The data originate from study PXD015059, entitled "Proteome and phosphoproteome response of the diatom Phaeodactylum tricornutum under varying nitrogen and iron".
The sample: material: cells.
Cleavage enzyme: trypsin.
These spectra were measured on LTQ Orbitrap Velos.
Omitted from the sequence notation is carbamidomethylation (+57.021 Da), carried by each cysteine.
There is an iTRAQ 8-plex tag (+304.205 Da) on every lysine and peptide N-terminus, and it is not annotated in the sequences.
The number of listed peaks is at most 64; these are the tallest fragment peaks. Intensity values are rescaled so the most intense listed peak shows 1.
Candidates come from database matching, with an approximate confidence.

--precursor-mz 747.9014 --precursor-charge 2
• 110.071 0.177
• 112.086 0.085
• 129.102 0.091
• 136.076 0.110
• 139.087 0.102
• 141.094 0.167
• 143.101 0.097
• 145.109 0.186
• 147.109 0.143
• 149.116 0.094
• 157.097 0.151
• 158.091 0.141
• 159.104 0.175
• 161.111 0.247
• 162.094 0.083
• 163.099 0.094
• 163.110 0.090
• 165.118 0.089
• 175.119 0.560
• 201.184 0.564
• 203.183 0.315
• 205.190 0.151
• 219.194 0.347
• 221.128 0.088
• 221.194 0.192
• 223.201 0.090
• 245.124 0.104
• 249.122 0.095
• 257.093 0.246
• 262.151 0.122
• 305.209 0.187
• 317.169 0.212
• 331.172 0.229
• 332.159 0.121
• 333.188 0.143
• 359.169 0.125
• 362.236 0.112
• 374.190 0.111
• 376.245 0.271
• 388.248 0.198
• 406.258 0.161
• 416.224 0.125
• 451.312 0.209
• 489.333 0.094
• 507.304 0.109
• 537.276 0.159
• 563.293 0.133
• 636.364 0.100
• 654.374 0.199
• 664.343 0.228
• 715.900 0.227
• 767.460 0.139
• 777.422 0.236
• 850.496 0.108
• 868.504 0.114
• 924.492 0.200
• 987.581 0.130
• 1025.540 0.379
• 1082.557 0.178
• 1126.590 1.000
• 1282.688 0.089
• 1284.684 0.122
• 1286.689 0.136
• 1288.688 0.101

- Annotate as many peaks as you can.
  immonium R-17 112.086, y1-17 158.091, y1 175.119, y2-17 245.124, y2 262.151, y3 333.188, b1 406.258, y4-64 416.224, b2 507.304, y5-64 563.293, b3-18 636.364, b3 654.374, y6-64 664.343, precursor-64^2 715.900, b4 767.460, y7-64 777.422, b5-18 850.496, b5 868.504, y8-64 924.492, y9-64 1025.540

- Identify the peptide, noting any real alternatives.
    TTFLTFM(ox)ASR | firm, 99%

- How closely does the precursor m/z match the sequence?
  m/z (calc) = 747.9000; error = +1.8 ppm.

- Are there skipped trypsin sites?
  No missed cleavages.

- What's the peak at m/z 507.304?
  Peak m/z 507.304 -> b2: the first 2 residues (TT), charge 1+.